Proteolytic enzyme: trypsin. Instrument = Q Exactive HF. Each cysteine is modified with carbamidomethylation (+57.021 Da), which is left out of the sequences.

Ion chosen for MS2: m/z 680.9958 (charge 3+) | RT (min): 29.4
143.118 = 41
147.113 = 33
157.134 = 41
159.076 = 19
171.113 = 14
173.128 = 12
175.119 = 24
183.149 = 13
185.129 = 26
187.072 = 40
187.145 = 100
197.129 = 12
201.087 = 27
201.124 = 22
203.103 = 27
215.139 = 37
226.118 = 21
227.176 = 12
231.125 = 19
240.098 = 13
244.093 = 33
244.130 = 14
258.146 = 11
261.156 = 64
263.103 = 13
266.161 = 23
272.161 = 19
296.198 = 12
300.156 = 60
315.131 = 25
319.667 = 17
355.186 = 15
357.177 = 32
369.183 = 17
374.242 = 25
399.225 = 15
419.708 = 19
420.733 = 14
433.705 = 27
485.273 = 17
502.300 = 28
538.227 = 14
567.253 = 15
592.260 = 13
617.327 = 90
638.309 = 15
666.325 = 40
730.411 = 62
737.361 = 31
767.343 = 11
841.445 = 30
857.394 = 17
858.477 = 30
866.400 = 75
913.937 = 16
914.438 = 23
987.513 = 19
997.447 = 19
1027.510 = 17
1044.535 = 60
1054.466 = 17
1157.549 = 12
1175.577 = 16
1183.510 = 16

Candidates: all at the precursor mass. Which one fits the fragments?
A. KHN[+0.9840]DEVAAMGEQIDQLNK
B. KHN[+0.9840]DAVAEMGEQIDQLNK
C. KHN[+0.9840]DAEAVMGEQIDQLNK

Candidate B.

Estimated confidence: 95%
What each peak is: int(AV-CO) = 143.118 | y1 = 147.113 | int(DA-CO) = 159.076 | int(AV) = 171.113 | int(DA) = 187.072 | int(AE) = 201.087 | b4-NH3++ = 240.098 | int(DQ) = 244.093 | y2-NH3 = 244.130 | y2 = 261.156 | b2 = 266.161 | int(VAE) = 300.156 | int(GEQ) = 315.131 | int(QID) = 357.177 | b7++ = 369.183 | y3 = 374.242 | y7-H2O++ = 420.733 | b8++ = 433.705 | y4-NH3 = 485.273 | y4 = 502.300 | b5 = 567.253 | b11++ = 592.260 | y5 = 617.327 | b6 = 666.325 | y6 = 730.411 | b7 = 737.361 | y7-NH3 = 841.445 | y7 = 858.477 | b8 = 866.400 | y8 = 987.513 | b9 = 997.447 | y9-NH3 = 1027.510 | y9 = 1044.535 | b10 = 1054.466 | y10 = 1175.577 | b11 = 1183.510